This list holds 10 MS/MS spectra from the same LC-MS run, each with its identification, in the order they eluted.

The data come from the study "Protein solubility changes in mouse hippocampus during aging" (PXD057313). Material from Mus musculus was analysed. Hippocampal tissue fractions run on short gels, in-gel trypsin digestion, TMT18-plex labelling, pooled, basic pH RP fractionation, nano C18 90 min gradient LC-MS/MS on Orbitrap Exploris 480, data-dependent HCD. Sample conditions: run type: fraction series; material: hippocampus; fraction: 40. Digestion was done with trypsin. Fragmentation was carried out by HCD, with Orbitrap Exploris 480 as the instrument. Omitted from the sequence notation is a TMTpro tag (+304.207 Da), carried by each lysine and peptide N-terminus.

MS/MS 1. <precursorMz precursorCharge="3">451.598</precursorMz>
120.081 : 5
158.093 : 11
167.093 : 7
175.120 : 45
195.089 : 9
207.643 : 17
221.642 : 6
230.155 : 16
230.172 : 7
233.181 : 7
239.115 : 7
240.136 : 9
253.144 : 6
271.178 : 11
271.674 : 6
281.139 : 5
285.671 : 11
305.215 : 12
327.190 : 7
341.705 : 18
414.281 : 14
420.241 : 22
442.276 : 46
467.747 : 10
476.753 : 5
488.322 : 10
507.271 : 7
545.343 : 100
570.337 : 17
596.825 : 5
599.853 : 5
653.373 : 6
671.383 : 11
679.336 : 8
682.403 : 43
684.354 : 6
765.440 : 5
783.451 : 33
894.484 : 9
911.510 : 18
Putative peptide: HQTHGSLLR (prob. 99%)
Modified residues: only the fixed ones; Molecular formula: C52[13C]7H98N18[15N]2O16; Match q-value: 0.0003; Protein match: Basement membrane-specific heparan sulfate proteoglycan core protein (Hspg2, Q05793)
Fragment matches:
m/z 158.093: y1-NH3
m/z 167.093: HG-CO internal
m/z 175.120: y1
m/z 195.089: HG internal
m/z 221.642: b1(2+)
m/z 239.115: TH internal
m/z 271.178: y2-NH3
m/z 285.671: b2(2+)
m/z 305.215: whole tag
m/z 327.190: b3-H2O(2+)
m/z 341.705: y6(2+)
m/z 414.281: a1
m/z 442.276: b1
m/z 467.747: b6-H2O(2+)
m/z 476.753: b6(2+)
m/z 488.322: y4
m/z 545.343: y5
m/z 570.337: b2
m/z 653.373: b3-H2O
m/z 671.383: b3
m/z 682.403: y6
m/z 765.440: y7-H2O
m/z 783.451: y7
m/z 894.484: y8-NH3
m/z 911.510: y8

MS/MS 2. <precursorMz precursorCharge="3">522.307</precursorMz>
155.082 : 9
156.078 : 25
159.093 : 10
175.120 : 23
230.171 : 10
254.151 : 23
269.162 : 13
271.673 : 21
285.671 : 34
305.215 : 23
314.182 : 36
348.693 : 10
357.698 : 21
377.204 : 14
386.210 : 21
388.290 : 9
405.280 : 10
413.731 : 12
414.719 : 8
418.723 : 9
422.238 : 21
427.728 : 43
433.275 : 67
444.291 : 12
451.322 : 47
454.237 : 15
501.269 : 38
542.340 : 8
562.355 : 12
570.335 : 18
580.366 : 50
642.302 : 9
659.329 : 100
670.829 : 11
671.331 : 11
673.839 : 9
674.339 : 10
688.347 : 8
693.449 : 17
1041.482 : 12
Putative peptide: QHGSGTLEK (prob. 99%)
Modified residues: only the fixed ones; Molecular formula: C55[13C]14H115N15[15N]4O21; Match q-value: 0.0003; Protein match: Synaptotagmin-16 (Syt16, Q7TN83)
Fragment matches:
m/z 285.671: b2(2+)
m/z 305.215: whole tag
m/z 314.182: b3(2+)
m/z 348.693: b4-H2O(2+)
m/z 357.698: b4(2+)
m/z 377.204: b5-H2O(2+)
m/z 386.210: b5(2+)
m/z 405.280: a1
m/z 427.728: b6-H2O(2+)
m/z 433.275: b1
m/z 451.322: y1
m/z 542.340: a2
m/z 562.355: y2-H2O
m/z 570.335: b2
m/z 580.366: y2
m/z 693.449: y3

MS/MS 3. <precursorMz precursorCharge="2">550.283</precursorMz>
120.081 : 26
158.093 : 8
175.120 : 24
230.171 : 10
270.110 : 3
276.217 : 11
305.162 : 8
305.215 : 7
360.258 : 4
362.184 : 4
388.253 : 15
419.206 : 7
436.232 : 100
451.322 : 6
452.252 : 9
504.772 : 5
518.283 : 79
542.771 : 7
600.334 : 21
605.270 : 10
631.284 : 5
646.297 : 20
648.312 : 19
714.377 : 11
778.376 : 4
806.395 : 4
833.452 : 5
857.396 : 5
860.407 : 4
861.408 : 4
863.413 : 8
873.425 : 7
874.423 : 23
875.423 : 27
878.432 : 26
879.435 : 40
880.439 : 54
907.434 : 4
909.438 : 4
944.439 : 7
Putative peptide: M[Oxidation]PDGGFR (prob. 98%)
Modified residues: oxidation on M1; Molecular formula: C41[13C]7H75N11[15N]2O14S; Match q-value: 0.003; Protein match: Calcium-transporting ATPase (Atp2b3, Q0VF55)
Fragment matches:
m/z 120.081: immonium F
m/z 158.093: y1-NH3
m/z 175.120: y1
m/z 270.110: PDG internal
m/z 305.162: y2-NH3
m/z 305.215: whole tag
m/z 362.184: y3-NH3
m/z 419.206: y4-NH3
m/z 436.232: y4
m/z 452.252: b1
m/z 518.283: parent-CH4SO(2+)
m/z 600.334: b3-CH4SO
m/z 631.284: y6-NH3
m/z 648.312: y6
m/z 714.377: b5-CH4SO
m/z 778.376: b5
m/z 907.434: b6-H2O

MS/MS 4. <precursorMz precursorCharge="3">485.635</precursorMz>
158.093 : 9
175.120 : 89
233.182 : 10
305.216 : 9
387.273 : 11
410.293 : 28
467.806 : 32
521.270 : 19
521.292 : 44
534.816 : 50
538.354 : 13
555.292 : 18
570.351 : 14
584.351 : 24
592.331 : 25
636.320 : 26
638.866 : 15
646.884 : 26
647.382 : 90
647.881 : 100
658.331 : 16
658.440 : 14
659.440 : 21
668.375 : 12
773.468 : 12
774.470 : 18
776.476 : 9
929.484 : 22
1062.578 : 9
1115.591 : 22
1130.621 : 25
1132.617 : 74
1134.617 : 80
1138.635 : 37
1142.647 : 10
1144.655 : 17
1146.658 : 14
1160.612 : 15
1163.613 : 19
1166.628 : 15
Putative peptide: TDDKVIR (prob. 99%)
Modified residues: only the fixed ones; Molecular formula: C51[13C]14H113N13[15N]4O19; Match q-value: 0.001; Protein match: Constitutive coactivator of PPAR-gamma-like protein 1 (FAM120A, Q6A0A9)
Fragment matches:
m/z 158.093: y1-NH3
m/z 175.120: y1
m/z 305.216: whole tag
m/z 387.273: y3
m/z 410.293: y4(2+)
m/z 467.806: y5(2+)
m/z 521.292: b2
m/z 534.816: b4(2+)
m/z 584.351: b5(2+)
m/z 636.320: b3

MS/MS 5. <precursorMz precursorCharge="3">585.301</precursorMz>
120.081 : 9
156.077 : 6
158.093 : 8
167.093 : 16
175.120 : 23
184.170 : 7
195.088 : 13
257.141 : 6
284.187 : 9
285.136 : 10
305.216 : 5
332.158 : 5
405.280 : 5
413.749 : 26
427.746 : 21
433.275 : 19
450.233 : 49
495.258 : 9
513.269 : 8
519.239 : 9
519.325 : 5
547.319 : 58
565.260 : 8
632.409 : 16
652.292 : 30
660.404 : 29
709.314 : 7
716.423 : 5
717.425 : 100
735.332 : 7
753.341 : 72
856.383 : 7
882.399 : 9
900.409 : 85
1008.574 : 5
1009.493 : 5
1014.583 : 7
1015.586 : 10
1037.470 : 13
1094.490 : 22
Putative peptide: QNLGHFTSDTSSR (prob. 99%)
Modified residues: only the fixed ones; Molecular formula: C67[13C]7H117N21[15N]2O26; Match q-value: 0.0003; Protein match: Tomoregulin-1 (Tmeff1, Q6PFE7)
Fragment matches:
m/z 120.081: immonium F
m/z 158.093: y1-NH3
m/z 167.093: GH-CO internal
m/z 175.120: y1
m/z 195.088: GH internal
m/z 257.141: HF-CO internal
m/z 285.136: HF internal
m/z 305.216: whole tag
m/z 332.158: y3-NH3
m/z 405.280: a1
m/z 427.746: b5(2+)
m/z 433.275: b1
m/z 450.233: y4
m/z 519.239: y9(2+)
m/z 519.325: a2
m/z 547.319: b2
m/z 565.260: y5
m/z 632.409: a3
m/z 652.292: y6
m/z 660.404: b3
m/z 717.425: b4
m/z 735.332: y7-H2O
m/z 753.341: y7
m/z 882.399: y8-H2O
m/z 900.409: y8
m/z 1037.470: y9
m/z 1094.490: y10

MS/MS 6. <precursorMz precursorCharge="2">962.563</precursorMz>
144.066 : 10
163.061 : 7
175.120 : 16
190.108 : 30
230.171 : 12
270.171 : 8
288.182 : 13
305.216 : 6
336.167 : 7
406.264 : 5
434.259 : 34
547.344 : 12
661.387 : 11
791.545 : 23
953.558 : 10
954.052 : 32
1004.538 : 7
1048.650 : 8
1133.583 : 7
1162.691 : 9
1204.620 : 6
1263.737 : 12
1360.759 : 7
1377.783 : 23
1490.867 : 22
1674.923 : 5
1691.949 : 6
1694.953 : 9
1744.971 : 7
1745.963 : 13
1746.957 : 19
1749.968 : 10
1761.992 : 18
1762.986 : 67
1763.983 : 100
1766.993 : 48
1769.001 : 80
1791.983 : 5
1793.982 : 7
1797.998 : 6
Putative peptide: EINTNQEALKR (prob. 99%)
Modified residues: only the fixed ones; Molecular formula: C70[13C]14H144N20[15N]4O26; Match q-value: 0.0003; Protein match: V-type proton ATPase 116 kDa subunit a 1 (Atp6v0a1, Q9Z1G4)
Fragment matches:
m/z 175.120: y1
m/z 305.216: whole tag
m/z 406.264: a1
m/z 434.259: b1
m/z 547.344: b2
m/z 661.387: b3
m/z 791.545: y4
m/z 953.558: parent-H2O(2+)
m/z 954.052: parent-NH3(2+)
m/z 1004.538: b6
m/z 1048.650: y6
m/z 1133.583: b7
m/z 1162.691: y7
m/z 1204.620: b8
m/z 1263.737: y8
m/z 1360.759: y9-NH3
m/z 1377.783: y9
m/z 1490.867: y10

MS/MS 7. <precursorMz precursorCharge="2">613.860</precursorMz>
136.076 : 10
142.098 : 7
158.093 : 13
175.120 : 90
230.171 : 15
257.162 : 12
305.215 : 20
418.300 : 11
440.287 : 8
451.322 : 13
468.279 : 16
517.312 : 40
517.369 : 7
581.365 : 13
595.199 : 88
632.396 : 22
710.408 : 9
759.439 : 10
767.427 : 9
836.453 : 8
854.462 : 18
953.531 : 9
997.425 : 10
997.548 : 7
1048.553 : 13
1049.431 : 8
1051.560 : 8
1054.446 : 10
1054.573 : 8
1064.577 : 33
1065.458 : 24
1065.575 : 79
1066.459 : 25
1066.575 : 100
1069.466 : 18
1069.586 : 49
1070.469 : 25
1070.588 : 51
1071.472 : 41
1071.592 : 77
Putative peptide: YLEGSVVR (prob. 99%)
Modified residues: only the fixed ones; Molecular formula: C49[13C]7H92N12[15N]2O16; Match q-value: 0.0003; Protein match: Sushi domain-containing protein 2 (Susd2, Q9DBX3)
Fragment matches:
m/z 136.076: immonium Y
m/z 158.093: y1-NH3
m/z 175.120: y1
m/z 257.162: y2-NH3
m/z 305.215: whole tag
m/z 440.287: a1
m/z 468.279: b1
m/z 517.312: y5
m/z 581.365: b2
m/z 710.408: b3
m/z 759.439: y7
m/z 767.427: b4
m/z 836.453: b5-H2O
m/z 854.462: b5
m/z 953.531: b6

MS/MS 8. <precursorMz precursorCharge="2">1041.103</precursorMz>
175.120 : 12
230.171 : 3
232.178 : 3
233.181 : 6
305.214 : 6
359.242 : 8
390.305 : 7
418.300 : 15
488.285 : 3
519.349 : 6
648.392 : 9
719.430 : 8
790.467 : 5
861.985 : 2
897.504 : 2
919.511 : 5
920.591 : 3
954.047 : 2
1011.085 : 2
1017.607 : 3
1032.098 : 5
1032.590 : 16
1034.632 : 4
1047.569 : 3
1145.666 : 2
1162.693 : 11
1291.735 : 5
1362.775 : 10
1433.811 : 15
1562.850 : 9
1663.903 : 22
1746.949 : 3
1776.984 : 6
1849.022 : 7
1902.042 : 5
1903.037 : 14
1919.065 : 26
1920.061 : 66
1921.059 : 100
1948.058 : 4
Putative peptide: LTEAAEQNKEAIR (prob. 99%)
Modified residues: only the fixed ones; Molecular formula: C77[13C]14H155N21[15N]4O29; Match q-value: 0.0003; Protein match: Neurofilament medium polypeptide (Nefm, P08553)
Fragment matches:
m/z 175.120: y1
m/z 305.214: whole tag
m/z 359.242: y3
m/z 390.305: a1
m/z 418.300: b1
m/z 488.285: y4
m/z 519.349: b2
m/z 648.392: b3
m/z 719.430: b4
m/z 790.467: b5
m/z 861.985: b10(2+)
m/z 897.504: b11(2+)
m/z 919.511: b6
m/z 920.591: y5
m/z 954.047: b12(2+)
m/z 1017.607: y6-NH3
m/z 1032.098: parent-H2O(2+)
m/z 1032.590: parent-NH3(2+)
m/z 1034.632: y6
m/z 1047.569: b7
m/z 1145.666: y7-NH3
m/z 1162.693: y7
m/z 1291.735: y8
m/z 1362.775: y9
m/z 1433.811: y10
m/z 1562.850: y11
m/z 1663.903: y12
m/z 1776.984: b11-NH3

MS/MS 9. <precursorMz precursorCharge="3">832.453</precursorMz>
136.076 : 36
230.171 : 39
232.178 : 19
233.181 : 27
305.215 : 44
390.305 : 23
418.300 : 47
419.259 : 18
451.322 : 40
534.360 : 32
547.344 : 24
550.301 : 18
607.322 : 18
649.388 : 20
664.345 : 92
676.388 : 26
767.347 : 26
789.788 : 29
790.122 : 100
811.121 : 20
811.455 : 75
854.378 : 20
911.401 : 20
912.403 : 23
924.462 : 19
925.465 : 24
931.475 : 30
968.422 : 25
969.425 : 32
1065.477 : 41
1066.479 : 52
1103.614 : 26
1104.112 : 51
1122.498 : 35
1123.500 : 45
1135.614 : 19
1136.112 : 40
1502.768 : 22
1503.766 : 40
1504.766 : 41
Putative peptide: IEEGM[Oxidation]DQINKDM[Oxidation]K (prob. 90%)
Modified residues: oxidation on M5 and oxidation on M12; Molecular formula: C87[13C]21H182N20[15N]6O35S2; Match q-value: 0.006; Protein match: Synaptosomal-associated protein 25 (Snap25, P60879)
Fragment matches:
m/z 305.215: whole tag
m/z 390.305: a1
m/z 418.300: b1
m/z 451.322: y1
m/z 534.360: y2-CH4SO
m/z 547.344: b2
m/z 607.322: y10(3+)
m/z 649.388: y3-CH4SO
m/z 676.388: b3
m/z 811.121: parent-CH4SO(3+)
m/z 931.475: b6-CH4SO

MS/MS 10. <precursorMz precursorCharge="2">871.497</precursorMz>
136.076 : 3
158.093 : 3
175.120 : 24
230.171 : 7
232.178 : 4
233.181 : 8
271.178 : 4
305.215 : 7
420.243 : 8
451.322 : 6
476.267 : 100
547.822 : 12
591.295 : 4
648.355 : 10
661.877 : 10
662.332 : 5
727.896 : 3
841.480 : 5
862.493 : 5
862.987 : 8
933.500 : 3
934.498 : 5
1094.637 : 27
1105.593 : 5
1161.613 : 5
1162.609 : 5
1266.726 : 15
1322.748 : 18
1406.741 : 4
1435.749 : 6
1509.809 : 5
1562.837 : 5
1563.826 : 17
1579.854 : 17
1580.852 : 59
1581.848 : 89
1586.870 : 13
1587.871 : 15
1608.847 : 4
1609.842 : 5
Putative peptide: DLDKADGMIR (prob. 99%)
Modified residues: only the fixed ones; Molecular formula: C62[13C]14H130N16[15N]4O23S; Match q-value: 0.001; Protein match: Plectin (Plec, Q9QXS1)
Fragment matches:
m/z 158.093: y1-NH3
m/z 175.120: y1
m/z 271.178: y2-NH3
m/z 305.215: whole tag
m/z 420.243: b1
m/z 476.267: y4
m/z 547.822: y7(2+)
m/z 591.295: y5
m/z 648.355: b3
m/z 661.877: y9(2+)
m/z 662.332: y6
m/z 727.896: b8(2+)
m/z 862.493: parent-H2O(2+)
m/z 862.987: parent-NH3(2+)
m/z 1094.637: y7
m/z 1266.726: b6
m/z 1322.748: y9